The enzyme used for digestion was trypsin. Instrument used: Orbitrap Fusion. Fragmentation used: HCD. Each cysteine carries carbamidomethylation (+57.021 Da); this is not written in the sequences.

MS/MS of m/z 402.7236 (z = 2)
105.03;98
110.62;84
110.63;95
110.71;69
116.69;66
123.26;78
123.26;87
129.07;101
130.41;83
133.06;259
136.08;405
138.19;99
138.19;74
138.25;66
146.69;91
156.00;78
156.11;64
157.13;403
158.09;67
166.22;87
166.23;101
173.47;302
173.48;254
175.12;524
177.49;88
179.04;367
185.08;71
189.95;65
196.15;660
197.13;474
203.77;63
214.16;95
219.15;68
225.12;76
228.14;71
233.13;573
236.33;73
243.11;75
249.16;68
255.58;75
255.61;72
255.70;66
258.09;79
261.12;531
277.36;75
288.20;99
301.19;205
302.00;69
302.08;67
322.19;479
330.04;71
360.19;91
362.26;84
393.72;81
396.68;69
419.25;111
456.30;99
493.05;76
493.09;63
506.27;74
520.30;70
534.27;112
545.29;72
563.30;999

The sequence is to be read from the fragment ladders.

A neutral mass of 803.433 Da follows from the precursor at m/z 402.7236 with charge 2+.

y series | from C-terminus | start H2O + H+ (19.018):
y1 175.12: +156.10 = R
y2 288.20: +113.08 = L/I
y3 419.25: +131.05 = M
y4 506.27: +87.02 = S
y5 563.30: +57.03 = G
Between the last y ion and the whole peptide (MH+): 241.14 = a gap (could be L/I + Q, in either order)

So far the sequence reads {241.14}GSMLR, with masses in place of the unread parts. Read L as L or I.

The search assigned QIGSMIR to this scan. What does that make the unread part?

Gap 241.14 -> QI (241.143)
Peptide mass: 803.432 Da (calculated).

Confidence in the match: high, 98%
Peak identities:
- 563.30: y5
- 175.12: y1
- 419.25: y3
- 288.20: y2
- 214.16: a2
- 393.72: precursor-18^2
- 225.12: b2-17
- 506.27: y4
- 545.29: y5-18
- 158.09: y1-17